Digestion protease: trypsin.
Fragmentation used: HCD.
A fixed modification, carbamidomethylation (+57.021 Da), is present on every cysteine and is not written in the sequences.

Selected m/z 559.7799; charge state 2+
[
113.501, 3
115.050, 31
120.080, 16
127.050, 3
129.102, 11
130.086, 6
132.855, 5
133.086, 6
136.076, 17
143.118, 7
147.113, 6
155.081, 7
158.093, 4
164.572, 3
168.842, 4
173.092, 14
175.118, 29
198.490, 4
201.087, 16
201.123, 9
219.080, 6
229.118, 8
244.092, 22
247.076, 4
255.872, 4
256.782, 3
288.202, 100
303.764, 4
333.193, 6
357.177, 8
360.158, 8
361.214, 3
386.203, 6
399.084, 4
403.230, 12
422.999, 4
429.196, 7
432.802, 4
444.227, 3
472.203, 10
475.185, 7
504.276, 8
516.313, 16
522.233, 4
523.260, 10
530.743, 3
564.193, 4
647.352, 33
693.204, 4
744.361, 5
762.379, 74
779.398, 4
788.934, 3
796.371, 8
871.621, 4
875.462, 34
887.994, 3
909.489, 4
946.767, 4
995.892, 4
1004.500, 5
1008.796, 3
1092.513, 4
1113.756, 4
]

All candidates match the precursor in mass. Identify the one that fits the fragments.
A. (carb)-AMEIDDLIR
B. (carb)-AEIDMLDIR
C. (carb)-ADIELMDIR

B, peptide (carb)-AEIDMLDIR. Matched b and y ions by option: 5 for A, 12 for B and 7 for C.

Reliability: secure
Matched peaks:
| m/z | ion |
|---|---|
| 115.05 | b1 |
| 158.09 | y1-17 |
| 175.12 | y1 |
| 201.12 | internal ID-28 |
| 219.08 | internal DM-28 |
| 229.12 | internal ID |
| 244.09 | b2 |
| 247.08 | internal DM |
| 288.20 | y2 |
| 357.18 | b3 |
| 360.16 | internal IDM |
| 386.20 | y3-17 |
| 403.23 | y3 |
| 472.20 | b4 |
| 475.19 | internal DMLD |
| 516.31 | y4 |
| 647.35 | y5 |
| 762.38 | y6 |
| 875.46 | y7 |
| 1004.50 | y8 |